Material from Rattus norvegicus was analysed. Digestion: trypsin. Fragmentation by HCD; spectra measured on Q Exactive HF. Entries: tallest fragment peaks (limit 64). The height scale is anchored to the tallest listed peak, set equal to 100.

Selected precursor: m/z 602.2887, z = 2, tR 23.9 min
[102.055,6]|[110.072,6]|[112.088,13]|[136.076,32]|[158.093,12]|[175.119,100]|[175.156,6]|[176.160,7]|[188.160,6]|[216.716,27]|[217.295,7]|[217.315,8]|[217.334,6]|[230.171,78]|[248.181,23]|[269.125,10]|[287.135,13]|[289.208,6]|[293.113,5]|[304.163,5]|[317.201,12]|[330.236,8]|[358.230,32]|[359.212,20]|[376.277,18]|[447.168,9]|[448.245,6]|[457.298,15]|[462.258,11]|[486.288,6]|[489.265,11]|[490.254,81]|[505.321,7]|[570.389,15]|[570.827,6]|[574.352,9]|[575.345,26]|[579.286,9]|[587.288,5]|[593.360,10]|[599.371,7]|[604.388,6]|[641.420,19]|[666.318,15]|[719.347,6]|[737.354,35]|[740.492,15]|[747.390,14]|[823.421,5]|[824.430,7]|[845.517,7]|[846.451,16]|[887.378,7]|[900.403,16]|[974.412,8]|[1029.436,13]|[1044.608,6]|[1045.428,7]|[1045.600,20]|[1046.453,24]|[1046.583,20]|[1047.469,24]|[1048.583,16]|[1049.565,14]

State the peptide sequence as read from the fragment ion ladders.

A neutral mass of 1202.563 Da follows from the precursor at m/z 602.2887 with charge 2+.

The y ions, taken from the C-terminus, build up from water plus a proton (19.018):
y1 175.119: +156.101 = R
y2 304.163: +129.044 = E
y? 887.378: +583.215 = an unassigned stretch
MH+ minus the last y ion: 316.19 = S with the terminal +229.16

b series, N-terminal residue first, counted from a proton (1.007):
b1 317.201: +316.194 = S with the terminal +229.16
b2 448.245: +131.044 = M
b3 579.286: +131.041 = M
b4 666.318: +87.032 = S
b5 737.354: +71.036 = A
Step from the final b ion to the whole peptide (MH+ - H2O): 448.21 = an unassigned stretch

From b 737.354, y 304.163 and the neutral mass: 163.06 = Y

The peptide that matches is [+229.1629]-SMMSAYER, with a calculated mass of 1202.563 Da.

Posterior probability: 99%
Fragment ions:
- immonium E, 102.055
- immonium R-NH3, 112.088
- immonium Y, 136.076
- y1-NH3, 158.093
- y1, 175.119
- cleaved tag, 230.171
- y2-NH3, 287.135
- a1, 289.208
- y2, 304.163
- b1, 317.201
- b2, 448.245
- b3, 579.286
- b4, 666.318
- b5-H2O, 719.347
- b5, 737.354
- y7, 887.378